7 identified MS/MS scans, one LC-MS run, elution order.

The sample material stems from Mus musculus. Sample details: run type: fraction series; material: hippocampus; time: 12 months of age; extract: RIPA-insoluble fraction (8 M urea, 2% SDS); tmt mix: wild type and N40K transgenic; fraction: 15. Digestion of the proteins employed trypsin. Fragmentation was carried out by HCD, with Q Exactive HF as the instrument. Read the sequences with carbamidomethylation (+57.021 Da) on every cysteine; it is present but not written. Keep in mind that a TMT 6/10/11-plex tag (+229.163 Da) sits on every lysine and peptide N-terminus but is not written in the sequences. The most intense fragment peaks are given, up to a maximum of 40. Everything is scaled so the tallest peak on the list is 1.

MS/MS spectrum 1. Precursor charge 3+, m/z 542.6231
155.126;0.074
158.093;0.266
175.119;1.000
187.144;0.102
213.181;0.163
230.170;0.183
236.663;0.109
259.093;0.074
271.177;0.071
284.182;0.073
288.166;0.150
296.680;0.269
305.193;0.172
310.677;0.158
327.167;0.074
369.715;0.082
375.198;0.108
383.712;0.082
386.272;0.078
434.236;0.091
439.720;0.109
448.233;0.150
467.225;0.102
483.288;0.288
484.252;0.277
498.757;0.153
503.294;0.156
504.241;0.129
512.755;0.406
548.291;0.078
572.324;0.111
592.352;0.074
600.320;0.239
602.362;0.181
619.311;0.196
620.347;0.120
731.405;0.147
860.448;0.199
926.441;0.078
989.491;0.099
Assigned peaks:
175.119: y1
503.294: y4
602.362: y5
731.405: y6
860.448: y7
989.491: y8
386.272: b1
383.712: b4++
448.233: b5++
512.755: b6++
619.311: b8++
158.093: y1-NH3
271.177: y2-NH3
483.288: b2-NH3
620.347: b3-NH3
310.677: b3-NH3++
375.198: b4-NH3++
439.720: b5-NH3++
504.241: b6-NH3++
259.093: int(EE)
230.170: whole tag
Top hit: RNHEEEVNTLR
ID confidence: 99%
Lower-ranked matches: none
Modifications: only the fixed ones | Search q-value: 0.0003

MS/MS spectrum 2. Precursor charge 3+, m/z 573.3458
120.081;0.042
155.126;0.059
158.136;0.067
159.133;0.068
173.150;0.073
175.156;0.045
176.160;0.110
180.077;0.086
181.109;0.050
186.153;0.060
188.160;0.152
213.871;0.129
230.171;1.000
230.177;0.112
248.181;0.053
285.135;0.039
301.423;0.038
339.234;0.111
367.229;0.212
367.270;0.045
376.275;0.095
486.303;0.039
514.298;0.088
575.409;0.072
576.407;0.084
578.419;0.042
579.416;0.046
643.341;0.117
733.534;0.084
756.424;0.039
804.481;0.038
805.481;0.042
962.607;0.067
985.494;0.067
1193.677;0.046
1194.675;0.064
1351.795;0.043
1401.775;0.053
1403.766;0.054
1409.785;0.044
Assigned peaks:
376.275: y1
733.534: y2
367.270: y2++
962.607: y5
1351.795: y8
367.229: b1
514.298: b2
643.341: b3
756.424: b4
985.494: b7
339.234: a1
486.303: a2
120.081: Imm-F
230.171: whole tag
Top hit: HFELGGDKK
ID confidence: 99%
Lower-ranked matches: none
Modifications: only the fixed ones | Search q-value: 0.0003

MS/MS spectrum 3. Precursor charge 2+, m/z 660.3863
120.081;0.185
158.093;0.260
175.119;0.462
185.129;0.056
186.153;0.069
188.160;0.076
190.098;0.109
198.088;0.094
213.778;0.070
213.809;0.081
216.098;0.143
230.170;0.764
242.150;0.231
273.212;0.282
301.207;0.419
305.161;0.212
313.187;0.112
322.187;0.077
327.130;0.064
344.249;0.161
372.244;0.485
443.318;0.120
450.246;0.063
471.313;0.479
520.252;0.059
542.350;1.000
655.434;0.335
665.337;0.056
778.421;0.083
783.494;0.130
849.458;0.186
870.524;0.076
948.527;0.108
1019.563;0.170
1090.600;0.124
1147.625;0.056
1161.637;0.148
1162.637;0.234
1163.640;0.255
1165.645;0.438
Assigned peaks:
175.119: y1
322.187: y2
450.246: y3
665.337: y5
778.421: y6
849.458: y7
948.527: y8
1019.563: y9
301.207: b1
372.244: b2
471.313: b3
542.350: b4
655.434: b5
783.494: b6
870.524: b7
158.093: y1-NH3
305.161: y2-NH3
520.252: y4-NH3
273.212: a1
344.249: a2
443.318: a3
185.129: int(AI)
198.088: int(QS-H2O)
216.098: int(QS)
242.150: int(IQ)
313.187: int(AIQ)
120.081: Imm-F
230.170: whole tag
Top hit: AAVAIQSQFR
ID confidence: 99%
Lower-ranked matches: none
Modifications: only the fixed ones | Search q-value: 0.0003

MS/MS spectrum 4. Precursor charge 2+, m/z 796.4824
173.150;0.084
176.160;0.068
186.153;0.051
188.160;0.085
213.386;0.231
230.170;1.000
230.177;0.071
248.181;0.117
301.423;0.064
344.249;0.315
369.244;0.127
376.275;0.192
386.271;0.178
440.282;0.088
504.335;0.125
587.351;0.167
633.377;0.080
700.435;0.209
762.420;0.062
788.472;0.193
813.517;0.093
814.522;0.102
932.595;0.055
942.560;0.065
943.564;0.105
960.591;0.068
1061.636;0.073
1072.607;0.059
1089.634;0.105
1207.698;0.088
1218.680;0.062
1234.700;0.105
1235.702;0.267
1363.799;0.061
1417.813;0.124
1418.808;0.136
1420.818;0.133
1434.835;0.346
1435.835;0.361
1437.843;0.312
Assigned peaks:
376.275: y1
504.335: y2
633.377: y3
762.420: y4
386.271: b1
440.282: b2-NH3
587.351: b3-NH3
700.435: b4-NH3
813.517: b5-NH3
942.560: b6-NH3
230.170: whole tag
Top hit: RAFLIEEQK
ID confidence: 99%
Lower-ranked matches: none
Modifications: only the fixed ones | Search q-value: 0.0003

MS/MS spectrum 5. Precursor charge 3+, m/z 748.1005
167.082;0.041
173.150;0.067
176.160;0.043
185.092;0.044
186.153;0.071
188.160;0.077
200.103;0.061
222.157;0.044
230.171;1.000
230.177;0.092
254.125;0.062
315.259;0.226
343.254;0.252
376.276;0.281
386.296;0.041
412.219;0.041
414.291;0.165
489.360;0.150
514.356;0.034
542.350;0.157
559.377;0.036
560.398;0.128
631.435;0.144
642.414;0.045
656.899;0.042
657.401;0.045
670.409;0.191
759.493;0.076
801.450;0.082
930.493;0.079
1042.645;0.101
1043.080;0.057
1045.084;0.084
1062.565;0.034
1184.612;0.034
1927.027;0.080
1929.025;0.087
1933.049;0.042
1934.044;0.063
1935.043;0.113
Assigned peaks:
376.276: y1
489.360: y2
560.398: y3
631.435: y4
759.493: y5
1042.645: y8
656.899: y10++
343.254: b1
414.291: b2
542.350: b3
670.409: b4
801.450: b5
930.493: b6
315.259: a1
386.296: a2
514.356: a3
642.414: a4
167.082: int(PS-H2O)
185.092: int(PS)
200.103: int(AQ)
412.219: int(PSVQ)
230.171: whole tag
657.401: y10++ M+1
Top hit: LAQQMENRPSVQAALK
ID confidence: 99%
Lower-ranked matches: none
Modifications: only the fixed ones | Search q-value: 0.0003

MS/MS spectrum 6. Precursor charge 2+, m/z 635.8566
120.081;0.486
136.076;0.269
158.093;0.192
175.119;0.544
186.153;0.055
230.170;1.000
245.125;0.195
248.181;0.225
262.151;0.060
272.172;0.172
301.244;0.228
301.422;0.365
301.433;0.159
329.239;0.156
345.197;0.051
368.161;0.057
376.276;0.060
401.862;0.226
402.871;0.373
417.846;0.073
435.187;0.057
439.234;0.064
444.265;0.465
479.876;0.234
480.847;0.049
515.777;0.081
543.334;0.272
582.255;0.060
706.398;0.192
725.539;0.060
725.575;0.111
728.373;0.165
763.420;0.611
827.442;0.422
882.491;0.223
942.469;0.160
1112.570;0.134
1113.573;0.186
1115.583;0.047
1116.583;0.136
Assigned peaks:
175.119: y1
262.151: y2
728.373: y6
827.442: y7
942.469: y8
329.239: b1
444.265: b2
543.334: b3
706.398: b4
763.420: b5
158.093: y1-NH3
245.125: y2-NH3
301.244: a1
368.161: int(YGF)
435.187: int(DVYG)
120.081: Imm-F
136.076: Imm-Y
230.170: whole tag
Top hit: VDVYGFVSR
ID confidence: 99%
Lower-ranked matches: none
Modifications: only the fixed ones | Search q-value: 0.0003

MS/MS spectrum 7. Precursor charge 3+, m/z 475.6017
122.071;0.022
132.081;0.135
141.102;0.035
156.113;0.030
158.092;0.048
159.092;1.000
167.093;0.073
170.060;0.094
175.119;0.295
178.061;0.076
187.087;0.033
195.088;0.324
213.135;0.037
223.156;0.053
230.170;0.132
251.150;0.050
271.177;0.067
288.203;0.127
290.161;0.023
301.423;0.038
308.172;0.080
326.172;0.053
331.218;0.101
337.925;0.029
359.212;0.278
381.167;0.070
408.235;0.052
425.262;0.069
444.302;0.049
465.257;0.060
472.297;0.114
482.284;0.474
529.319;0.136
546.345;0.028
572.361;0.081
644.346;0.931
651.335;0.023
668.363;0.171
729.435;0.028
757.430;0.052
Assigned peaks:
175.119: y1
288.203: y2
425.262: y3
213.135: y3++
482.284: y4
668.363: y5
359.212: b1
472.297: b2
529.319: b3
644.346: b4
757.430: b5
158.092: y1-NH3
271.177: y2-NH3
408.235: y3-NH3
465.257: y4-NH3
651.335: y5-NH3
326.172: y5-NH3++
331.218: a1
444.302: a2
729.435: a5
167.093: int(GH-CO)
195.088: int(GH)
223.156: int(HL-CO)
251.150: int(HL)
308.172: int(GHL)
381.167: int(WGH)
159.092: Imm-W
230.170: whole tag
Top hit: EIGDLWGHLR
ID confidence: 99%
Lower-ranked matches: none
Modifications: only the fixed ones | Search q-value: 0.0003